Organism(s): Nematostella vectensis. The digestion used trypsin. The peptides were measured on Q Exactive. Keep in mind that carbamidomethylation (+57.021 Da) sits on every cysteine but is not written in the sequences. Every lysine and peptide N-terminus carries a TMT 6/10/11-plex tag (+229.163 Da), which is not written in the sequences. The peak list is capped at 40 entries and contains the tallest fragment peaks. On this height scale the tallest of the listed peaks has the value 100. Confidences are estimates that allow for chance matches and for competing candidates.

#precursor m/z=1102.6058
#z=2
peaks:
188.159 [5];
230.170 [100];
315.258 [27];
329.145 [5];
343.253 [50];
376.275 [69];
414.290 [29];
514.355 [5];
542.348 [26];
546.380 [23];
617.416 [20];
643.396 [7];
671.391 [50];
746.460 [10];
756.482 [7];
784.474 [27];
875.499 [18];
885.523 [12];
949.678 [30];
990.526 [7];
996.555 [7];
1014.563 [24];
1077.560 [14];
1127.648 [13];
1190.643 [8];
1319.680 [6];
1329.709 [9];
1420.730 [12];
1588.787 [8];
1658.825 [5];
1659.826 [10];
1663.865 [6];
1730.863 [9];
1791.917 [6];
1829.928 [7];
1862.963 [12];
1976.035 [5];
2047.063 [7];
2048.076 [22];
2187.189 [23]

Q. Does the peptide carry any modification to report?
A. Modifications to report: none.

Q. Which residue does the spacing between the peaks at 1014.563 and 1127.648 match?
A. The gap is 113.085, which matches leucine or isoleucine (L/I), residue mass 113.084.

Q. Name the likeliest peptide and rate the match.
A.
1) IAQEITELSDEEAAVK (very strong)

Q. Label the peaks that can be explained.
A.
m/z 230.17: intact tag
m/z 315.26: a1
m/z 329.15: int AQE
m/z 343.25: b1
m/z 376.28: y1
m/z 414.29: b2
m/z 514.36: a3
m/z 542.35: b3
m/z 546.38: y3
m/z 617.42: y4
m/z 643.40: a4
m/z 671.39: b4
m/z 746.46: y5
m/z 756.48: a5
m/z 784.47: b5
m/z 875.50: y6
m/z 885.52: b6
m/z 990.53: y7
m/z 996.56: b7-H2O
m/z 1014.56: b7
m/z 1077.56: y8
m/z 1127.65: b8
m/z 1190.64: y9
m/z 1319.68: y10
m/z 1329.71: b10
m/z 1420.73: y11
m/z 1658.83: b13

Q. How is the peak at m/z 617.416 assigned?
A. The peak at m/z 617.416 is assigned to y4, which represents the last 4 residues (AAVK), charge 1+.

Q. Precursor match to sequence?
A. Calculated m/z 1102.6067 implies an error of -0.9 ppm.

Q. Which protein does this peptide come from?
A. Uncharacterized protein (NEMVEDRAFT_v1g205769, A7S2H1), residues 476 to 491.